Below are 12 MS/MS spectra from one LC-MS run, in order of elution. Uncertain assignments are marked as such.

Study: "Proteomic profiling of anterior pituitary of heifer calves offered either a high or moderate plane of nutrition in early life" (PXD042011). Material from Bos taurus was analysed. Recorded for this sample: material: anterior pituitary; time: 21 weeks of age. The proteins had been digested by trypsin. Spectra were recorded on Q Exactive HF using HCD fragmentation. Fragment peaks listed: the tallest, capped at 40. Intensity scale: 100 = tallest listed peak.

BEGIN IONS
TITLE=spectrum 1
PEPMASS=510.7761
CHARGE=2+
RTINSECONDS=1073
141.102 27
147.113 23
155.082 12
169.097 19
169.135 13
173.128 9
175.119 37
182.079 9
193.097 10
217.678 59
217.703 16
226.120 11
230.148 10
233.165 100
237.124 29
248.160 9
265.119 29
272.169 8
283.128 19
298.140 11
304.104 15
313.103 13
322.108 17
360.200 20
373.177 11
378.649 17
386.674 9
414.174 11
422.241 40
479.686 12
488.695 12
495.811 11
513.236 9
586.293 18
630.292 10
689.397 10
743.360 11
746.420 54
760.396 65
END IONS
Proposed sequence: unknown

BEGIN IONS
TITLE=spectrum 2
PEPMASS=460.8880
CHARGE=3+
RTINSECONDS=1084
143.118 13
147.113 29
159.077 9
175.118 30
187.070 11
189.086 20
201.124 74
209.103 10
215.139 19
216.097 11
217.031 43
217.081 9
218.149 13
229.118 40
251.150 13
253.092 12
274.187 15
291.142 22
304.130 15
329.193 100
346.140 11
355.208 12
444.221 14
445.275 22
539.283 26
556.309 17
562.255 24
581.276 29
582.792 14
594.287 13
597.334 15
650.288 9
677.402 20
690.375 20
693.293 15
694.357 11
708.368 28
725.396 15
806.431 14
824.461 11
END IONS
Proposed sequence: no peptide assigned
Part of the spectrum fits: KLDAQVQELHAK, charge 3, m/z 460.59; its peaks: y1 147.113, y2 218.149, y3 355.208, b5 556.309, y5 597.334, y6 725.396, y7 824.461

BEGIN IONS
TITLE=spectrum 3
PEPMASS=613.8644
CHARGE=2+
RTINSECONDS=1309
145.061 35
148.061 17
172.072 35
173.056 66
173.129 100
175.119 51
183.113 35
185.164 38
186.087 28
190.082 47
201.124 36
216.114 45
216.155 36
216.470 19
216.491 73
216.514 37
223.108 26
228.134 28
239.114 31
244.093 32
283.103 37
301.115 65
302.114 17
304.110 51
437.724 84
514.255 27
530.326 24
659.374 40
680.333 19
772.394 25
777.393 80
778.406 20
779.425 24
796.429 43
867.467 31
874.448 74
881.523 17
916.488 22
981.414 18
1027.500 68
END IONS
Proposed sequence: RAQEVLLAAQK - 45%
Peak assignments:
530.326 → y5
881.523 → b8

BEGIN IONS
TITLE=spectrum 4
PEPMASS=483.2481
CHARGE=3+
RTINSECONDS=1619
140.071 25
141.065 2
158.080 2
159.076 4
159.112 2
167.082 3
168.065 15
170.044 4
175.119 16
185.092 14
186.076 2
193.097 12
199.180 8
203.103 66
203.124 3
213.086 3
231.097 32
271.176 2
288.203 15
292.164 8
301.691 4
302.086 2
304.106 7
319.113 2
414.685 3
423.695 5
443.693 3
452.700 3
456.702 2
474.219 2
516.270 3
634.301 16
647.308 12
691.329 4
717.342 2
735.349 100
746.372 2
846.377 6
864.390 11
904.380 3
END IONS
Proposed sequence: no peptide assigned

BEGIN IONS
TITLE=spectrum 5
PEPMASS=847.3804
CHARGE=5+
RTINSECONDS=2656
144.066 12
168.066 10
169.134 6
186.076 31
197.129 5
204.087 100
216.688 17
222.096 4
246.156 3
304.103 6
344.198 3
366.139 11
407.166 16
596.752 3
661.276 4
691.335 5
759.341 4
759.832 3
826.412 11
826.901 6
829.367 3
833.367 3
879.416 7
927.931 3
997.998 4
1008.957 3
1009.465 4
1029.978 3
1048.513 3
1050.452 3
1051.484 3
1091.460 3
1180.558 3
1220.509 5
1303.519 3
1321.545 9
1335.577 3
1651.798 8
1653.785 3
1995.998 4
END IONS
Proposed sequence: no confident match

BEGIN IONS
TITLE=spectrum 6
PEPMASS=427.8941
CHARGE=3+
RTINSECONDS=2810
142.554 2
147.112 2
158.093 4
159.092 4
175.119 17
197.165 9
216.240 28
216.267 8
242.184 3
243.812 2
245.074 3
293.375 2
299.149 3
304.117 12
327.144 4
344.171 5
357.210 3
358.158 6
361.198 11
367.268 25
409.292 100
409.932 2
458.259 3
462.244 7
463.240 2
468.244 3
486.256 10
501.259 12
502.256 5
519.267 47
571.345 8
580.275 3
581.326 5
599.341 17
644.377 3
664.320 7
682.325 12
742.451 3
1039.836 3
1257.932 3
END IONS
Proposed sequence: KLDELYGTWR picked at isotope +1 - 90%
Monoisotopic mass: 1279.6561 Da
Bond coverage: 8 of 9
Peak assignments:
158.093 → y1-NH3
159.092 → imm W
175.119 → y1
242.184 → b2
245.074 → int. DE
344.171 → y2-NH3
357.210 → b3
358.158 → int. LDE
361.198 → y2
458.259 → a4
462.244 → y3
468.244 → b4-H2O
486.256 → b4
501.259 → y4-H2O
519.267 → y4
571.345 → a5
581.326 → b5-H2O
599.341 → b5
664.320 → y5-H2O
682.325 → y5

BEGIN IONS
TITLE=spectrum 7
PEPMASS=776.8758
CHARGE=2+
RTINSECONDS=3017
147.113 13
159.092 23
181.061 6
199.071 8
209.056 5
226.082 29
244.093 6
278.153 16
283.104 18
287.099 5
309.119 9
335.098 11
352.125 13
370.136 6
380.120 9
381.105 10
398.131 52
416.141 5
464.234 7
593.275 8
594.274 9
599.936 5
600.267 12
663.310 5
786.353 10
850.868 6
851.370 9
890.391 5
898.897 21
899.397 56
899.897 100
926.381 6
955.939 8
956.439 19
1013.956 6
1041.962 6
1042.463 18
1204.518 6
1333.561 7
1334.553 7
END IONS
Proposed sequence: LNPQEYLTSTAC(+57.02)R - 60%
Peak assignments:
594.274 → y5
663.310 → y11++

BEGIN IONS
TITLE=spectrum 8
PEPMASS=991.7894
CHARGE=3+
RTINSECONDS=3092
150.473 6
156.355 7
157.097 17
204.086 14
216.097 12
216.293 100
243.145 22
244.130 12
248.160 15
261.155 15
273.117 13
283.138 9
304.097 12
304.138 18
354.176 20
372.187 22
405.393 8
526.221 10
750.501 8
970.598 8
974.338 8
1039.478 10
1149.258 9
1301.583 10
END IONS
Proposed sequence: VGSQPGQQDYVEYAGQVQFDEREDTK - 60%
Peak assignments:
157.097 → b2
244.130 → b3
248.160 → y2
273.117 → int. GSQ
283.138 → int. QPG
354.176 → b4-H2O
372.187 → b4
1039.478 → y8
1301.583 → y22++

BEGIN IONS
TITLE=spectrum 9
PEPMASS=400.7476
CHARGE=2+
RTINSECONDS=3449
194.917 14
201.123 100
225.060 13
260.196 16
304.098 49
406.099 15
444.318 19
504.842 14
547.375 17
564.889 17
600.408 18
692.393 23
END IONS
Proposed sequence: no peptide assigned

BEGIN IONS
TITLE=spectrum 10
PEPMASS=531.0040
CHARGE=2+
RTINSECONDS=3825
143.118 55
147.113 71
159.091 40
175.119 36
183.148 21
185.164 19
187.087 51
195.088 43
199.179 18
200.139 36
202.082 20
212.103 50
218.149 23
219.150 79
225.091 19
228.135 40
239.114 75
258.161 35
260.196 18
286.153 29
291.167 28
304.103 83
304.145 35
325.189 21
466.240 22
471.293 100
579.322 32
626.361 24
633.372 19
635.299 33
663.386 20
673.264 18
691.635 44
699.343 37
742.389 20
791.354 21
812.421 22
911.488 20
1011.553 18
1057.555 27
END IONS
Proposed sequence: no confident match

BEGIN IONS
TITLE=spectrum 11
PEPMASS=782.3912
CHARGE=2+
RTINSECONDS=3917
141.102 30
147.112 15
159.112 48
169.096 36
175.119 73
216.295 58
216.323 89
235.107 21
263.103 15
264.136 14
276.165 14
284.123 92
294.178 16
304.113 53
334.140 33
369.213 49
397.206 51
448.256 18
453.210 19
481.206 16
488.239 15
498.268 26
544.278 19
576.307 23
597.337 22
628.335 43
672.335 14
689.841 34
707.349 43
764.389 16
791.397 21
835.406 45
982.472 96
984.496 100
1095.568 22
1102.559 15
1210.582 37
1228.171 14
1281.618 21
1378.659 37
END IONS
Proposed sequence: none found

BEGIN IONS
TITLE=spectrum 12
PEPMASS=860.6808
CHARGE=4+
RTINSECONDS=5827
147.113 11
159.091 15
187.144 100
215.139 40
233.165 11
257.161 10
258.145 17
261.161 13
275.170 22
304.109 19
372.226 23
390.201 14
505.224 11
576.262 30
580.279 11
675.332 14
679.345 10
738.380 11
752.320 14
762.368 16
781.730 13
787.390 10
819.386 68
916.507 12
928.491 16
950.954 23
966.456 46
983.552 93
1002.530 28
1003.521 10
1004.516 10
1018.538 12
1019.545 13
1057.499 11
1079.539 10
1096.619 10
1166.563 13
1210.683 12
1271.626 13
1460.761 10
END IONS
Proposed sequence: no reliable match